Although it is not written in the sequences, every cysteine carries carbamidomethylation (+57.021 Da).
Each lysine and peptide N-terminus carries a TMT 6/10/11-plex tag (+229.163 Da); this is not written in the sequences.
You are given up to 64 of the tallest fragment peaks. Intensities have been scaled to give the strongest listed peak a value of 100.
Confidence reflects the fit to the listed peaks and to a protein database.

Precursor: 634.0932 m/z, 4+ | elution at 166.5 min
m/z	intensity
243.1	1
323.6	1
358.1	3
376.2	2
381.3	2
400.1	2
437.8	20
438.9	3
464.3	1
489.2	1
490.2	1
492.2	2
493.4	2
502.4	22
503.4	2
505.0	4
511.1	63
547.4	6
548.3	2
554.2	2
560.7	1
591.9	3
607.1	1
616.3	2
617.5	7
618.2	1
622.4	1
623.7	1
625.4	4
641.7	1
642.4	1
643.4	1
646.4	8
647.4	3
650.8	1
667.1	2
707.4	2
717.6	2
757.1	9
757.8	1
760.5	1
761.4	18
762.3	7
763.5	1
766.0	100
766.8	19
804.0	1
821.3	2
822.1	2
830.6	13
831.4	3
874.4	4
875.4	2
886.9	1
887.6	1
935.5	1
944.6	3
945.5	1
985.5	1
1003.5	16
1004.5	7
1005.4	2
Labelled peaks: 617.5 y10^2 | 667.1 y11^2 | 766.0 y13^2 | 511.1 y13^3 | 830.6 y14^2 | 944.6 y16^2 | 547.4 b3 | 646.4 b4 | 761.4 b5 | 874.4 b6 | 437.8 b6^2 | 1003.5 b7 | 502.4 b7^2 | 757.1 y13-H2O^2 | 548.3 b3 13C | 647.4 b4 13C | 762.3 b5 13C | 875.4 b6 13C | 1004.5 b7 13C
Proposed peptide: AVFVDLEPTVIDEIRN(deam)GPYR
Match probability: 90%
PTMs: deamidation on N16; Calculated mass: 2532.3427 Da; Precursor mass error: +0.4 ppm; Bond coverage: 7 of 19; Protein's organism: Homo sapiens; Neutral mass: 2532.344 Da

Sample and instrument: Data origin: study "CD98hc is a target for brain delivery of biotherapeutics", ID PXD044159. This one is from Homo sapiens. The sample was digested using trypsin. How were the spectra acquired? On Orbitrap Fusion, using CID. Fragments were measured at unit resolution, so match them within 0.5 m/z.